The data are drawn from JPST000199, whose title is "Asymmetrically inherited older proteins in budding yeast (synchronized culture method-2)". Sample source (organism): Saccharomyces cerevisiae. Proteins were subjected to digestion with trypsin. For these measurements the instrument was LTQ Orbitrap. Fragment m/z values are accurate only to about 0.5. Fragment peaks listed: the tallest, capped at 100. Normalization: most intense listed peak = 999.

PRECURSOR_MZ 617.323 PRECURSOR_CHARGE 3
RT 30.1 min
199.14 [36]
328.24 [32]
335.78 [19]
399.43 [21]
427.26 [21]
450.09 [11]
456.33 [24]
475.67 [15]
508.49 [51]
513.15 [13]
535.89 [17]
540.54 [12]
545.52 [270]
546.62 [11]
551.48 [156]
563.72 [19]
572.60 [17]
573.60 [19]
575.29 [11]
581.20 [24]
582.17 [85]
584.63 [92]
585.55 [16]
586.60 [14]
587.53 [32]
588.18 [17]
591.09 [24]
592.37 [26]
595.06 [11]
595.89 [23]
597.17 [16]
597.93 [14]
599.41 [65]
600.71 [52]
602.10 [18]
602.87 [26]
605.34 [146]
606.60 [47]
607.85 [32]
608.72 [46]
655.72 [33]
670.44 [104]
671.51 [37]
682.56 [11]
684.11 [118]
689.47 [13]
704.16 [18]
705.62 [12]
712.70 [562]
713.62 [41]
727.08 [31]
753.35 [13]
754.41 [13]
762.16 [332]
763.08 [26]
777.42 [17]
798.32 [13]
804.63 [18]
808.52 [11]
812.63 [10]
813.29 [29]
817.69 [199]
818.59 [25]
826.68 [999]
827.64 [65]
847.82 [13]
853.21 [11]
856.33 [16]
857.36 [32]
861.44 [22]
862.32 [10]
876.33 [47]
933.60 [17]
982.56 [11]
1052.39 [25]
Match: VVEVGGFHNLKPC(cam)HTR - near certain
Calculated monoisotopic mass: 1848.9417 Da; Share of listed intensity explained: 69%; Backbone bonds with an ion: 7 of 15; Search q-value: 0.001; From protein: Glycerol-3-phosphate dehydrogenase, mitochondrial (GUT2, P32191); Organism: Saccharomyces cerevisiae; Precursor neutral mass: 1848.947 Da; Order not fixed by the main ion series: F7-K11, P12-R16
Peak assignments: b2 = 199.14; b3 = 328.24; b4 = 427.26; y14-H2O(3+) = 545.52; y14(3+) = 551.48; y9(2+) or b11-H2O(2+) = 582.17; y15(3+) = 584.63; b11(2+) = 591.09; y10(2+) = 655.72; y5 = 670.44; y5 M+1 = 671.51; y11(2+) = 684.11; y12(2+) = 712.70; y13(2+) = 762.16; y14-H2O(2+) = 817.69; y14(2+) = 826.68; y15(2+) = 876.33